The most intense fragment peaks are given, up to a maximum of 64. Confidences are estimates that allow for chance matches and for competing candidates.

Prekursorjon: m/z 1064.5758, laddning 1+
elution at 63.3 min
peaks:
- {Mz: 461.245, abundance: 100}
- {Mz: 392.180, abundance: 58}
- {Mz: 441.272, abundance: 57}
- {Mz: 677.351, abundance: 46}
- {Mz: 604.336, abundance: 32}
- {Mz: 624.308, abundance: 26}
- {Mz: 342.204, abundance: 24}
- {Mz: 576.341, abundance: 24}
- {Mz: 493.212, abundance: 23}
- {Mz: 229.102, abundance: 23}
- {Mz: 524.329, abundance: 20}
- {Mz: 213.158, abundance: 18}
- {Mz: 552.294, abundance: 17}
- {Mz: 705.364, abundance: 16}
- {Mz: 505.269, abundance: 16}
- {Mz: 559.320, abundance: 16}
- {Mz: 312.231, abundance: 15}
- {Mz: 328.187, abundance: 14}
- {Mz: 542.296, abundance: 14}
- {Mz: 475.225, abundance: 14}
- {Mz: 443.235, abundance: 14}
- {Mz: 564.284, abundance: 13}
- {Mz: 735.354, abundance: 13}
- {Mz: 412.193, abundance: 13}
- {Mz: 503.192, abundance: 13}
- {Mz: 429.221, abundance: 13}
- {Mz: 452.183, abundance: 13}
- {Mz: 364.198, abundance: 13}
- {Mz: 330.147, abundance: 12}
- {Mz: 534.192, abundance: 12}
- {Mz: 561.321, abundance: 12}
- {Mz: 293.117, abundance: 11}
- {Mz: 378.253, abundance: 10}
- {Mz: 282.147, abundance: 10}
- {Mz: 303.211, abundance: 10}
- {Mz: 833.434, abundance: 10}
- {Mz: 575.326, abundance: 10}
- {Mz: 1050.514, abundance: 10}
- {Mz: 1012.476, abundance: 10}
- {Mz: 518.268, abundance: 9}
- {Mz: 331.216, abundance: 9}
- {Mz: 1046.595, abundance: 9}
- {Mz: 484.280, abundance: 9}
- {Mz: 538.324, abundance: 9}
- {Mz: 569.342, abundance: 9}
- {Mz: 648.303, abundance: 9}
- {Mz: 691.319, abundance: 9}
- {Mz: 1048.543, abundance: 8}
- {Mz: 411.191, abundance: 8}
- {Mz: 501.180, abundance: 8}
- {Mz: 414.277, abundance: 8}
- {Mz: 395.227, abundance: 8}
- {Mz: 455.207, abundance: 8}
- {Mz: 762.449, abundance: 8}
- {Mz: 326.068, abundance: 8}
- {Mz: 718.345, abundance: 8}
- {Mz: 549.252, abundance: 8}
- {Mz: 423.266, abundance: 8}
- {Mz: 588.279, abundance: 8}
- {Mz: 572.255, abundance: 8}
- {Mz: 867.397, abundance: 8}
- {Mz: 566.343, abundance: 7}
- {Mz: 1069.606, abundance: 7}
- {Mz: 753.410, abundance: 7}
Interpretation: VLVEYPMTL
ID confidence: likely
Also possible: LVDIYPTML (long shot)
Measured neutral mass: 1063.569 Da
Fragment assignments for the first candidate: {"461.245": "y4", "392.180": "VEY internal", "441.272": "b4", "604.336": "b5", "624.308": "y5", "342.204": "LVE internal", "576.341": "a5", "493.212": "YPMT internal", "213.158": "b2", "505.269": "LVEY internal", "312.231": "b3", "443.235": "y4-H2O", "330.147": "PMT internal", "423.266": "b4-H2O"}

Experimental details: Sample origin: Homo sapiens. Conditions of this sample: material: pancreatic islets; clinical group: non-diabetic donor; treatment: none (untreated); extract: HLA class I-bound peptides (W6/32 immunoprecipitation). Peptides analyzed as is, no protease digest. These spectra were measured on timsTOF SCP.